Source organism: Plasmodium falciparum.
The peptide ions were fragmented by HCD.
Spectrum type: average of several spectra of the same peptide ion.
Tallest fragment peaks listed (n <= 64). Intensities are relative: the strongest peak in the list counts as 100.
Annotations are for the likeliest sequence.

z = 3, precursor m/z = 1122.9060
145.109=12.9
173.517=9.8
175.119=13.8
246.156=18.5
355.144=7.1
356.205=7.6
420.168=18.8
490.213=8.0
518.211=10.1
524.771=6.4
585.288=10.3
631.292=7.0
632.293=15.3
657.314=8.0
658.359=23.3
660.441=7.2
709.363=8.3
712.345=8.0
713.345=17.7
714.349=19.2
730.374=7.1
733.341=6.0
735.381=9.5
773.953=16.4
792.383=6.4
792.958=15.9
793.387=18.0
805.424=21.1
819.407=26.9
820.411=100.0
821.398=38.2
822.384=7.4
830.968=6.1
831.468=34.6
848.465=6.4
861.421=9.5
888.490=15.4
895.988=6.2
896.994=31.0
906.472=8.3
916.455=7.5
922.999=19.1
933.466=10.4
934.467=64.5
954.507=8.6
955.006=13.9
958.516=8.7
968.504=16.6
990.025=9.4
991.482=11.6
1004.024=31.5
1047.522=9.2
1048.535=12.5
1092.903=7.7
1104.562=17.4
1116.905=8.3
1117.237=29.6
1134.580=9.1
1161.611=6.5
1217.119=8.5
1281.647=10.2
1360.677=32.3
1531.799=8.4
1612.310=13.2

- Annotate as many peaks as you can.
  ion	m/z
cleaved tag	145.109
y1	175.119
y2	246.156
b2	420.168
b6 2+	524.771
y6	658.359
b9 2+	773.953
b10 2+	831.468
b11 2+	888.490
b12 2+	968.504
b13 2+	1004.024
b6	1048.535
prec-H2O 3+	1116.905
prec-NH3 3+	1117.237
y10	1134.580
b7	1161.611
b17 2+	1217.119
b18 2+	1281.647
y12	1360.677
y24 2+	1531.799

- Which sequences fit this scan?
  [iTRAQ4plex]-C[Carbamidomethyl]DLK[iTRAQ4plex]ENLLK[iTRAQ4plex]DNC[Carbamidomethyl]APESIEFPVSEAR - confident

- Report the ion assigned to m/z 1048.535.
  m/z: 1048.535 | Ion: b6 | Description: the first 6 residues (CDLKEN), charge 1+

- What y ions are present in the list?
  y1, y2, y6, y10, y12 and y24.